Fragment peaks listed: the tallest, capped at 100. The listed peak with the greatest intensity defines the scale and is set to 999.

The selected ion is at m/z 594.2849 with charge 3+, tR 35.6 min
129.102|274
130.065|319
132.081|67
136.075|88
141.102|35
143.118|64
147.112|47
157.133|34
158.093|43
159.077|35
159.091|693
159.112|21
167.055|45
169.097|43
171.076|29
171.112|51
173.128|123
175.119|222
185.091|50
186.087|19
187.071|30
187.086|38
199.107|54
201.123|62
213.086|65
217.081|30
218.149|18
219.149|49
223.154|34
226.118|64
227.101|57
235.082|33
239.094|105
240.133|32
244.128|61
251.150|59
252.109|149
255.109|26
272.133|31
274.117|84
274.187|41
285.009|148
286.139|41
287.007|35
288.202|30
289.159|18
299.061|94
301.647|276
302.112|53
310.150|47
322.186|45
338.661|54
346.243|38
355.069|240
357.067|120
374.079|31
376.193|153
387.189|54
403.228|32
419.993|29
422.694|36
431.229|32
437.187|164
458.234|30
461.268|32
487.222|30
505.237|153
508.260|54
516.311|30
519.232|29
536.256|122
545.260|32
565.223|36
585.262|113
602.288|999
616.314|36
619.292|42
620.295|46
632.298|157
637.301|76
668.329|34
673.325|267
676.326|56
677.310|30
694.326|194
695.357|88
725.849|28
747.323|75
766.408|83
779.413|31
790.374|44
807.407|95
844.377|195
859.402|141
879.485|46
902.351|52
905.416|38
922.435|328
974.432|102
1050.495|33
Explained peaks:
mz,ion
141.102,int AP-CO
143.118,int GI-CO
158.093,y1-NH3
159.077,int TG
159.091,imm. W
169.097,int AP
171.112,int GI
173.128,int VT-CO
175.119,y1
186.087,int GQ
199.107,int PE-CO
201.123,int VT
217.081,int ES
227.101,int PE
235.082,b2-NH3
252.109,b2
272.133,y2-NH3
274.117,int DW-CO
286.139,int GID
289.159,y2
301.647,y5++
302.112,int DW
310.150,b6-H2O++
338.661,b7-H2O++
376.193,y3
387.189,int TGID
437.187,b4
487.222,y4-H2O
505.237,y4
508.260,a5
519.232,b5-NH3
536.256,b5
585.262,y5-NH3
602.288,y5
619.292,b6-H2O
637.301,b6
673.325,y6
694.326,b7
779.413,a8
807.407,b8
859.402,y7
905.416,b9-NH3
922.435,b9
974.432,y8
Peptide matches:
1. HNGQVTGIDWAPESNR 0.99
Calculated monoisotopic mass: 1779.8289 Da; Mass error: +2.3 ppm; Bond coverage: 13 of 15; Protein: Actin-related protein 2/3 complex subunit 1B (ARPC1B, O15143); Residues: 51-66; Organism: Homo sapiens; Measured neutral mass: 1779.833 Da

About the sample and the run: Sample origin: Homo sapiens. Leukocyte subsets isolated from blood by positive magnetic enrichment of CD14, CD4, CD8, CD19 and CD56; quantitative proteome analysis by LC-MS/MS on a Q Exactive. Fragmentation used: HCD.